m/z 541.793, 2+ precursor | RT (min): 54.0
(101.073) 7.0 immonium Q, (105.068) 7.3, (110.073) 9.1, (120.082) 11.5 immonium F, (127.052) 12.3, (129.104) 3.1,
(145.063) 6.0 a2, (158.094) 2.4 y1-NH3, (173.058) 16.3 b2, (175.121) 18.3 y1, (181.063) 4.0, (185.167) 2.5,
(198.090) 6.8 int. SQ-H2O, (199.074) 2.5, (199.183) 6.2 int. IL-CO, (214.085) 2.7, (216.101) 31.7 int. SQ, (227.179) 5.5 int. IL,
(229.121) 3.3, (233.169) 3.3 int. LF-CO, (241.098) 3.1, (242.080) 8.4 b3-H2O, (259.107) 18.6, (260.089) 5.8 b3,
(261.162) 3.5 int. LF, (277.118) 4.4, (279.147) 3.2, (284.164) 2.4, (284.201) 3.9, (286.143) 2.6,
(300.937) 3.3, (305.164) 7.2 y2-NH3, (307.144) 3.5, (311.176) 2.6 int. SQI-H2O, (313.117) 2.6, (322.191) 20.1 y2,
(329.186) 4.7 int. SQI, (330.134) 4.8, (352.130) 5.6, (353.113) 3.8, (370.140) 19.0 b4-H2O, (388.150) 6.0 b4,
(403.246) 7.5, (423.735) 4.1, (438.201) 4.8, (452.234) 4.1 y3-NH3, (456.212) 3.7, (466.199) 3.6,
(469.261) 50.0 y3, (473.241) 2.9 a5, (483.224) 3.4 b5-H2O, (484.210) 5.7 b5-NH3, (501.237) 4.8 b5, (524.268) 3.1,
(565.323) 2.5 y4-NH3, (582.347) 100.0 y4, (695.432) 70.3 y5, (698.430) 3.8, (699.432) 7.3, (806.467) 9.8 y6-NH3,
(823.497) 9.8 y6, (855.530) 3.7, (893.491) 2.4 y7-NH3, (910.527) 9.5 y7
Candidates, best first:
#1 GDSQILFFR (almost certain)
Mods: none | Molecular formula: C50H75N13O14 | Theoretical neutral mass: 1081.5556 Da | Matched intensity: 76% | Protein: Cytochrome ubiquinol oxidase subunit I (KII88_06985, A0AB35G0G5) | Observed mass: 1081.571 Da | Residues the ladder does not order: G1-D2

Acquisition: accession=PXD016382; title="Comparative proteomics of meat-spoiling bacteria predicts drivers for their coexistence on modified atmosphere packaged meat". Enzymatic digestion was performed using trypsin. Peptides were fragmented with HCD and the spectra were recorded on Q Exactive HF-X.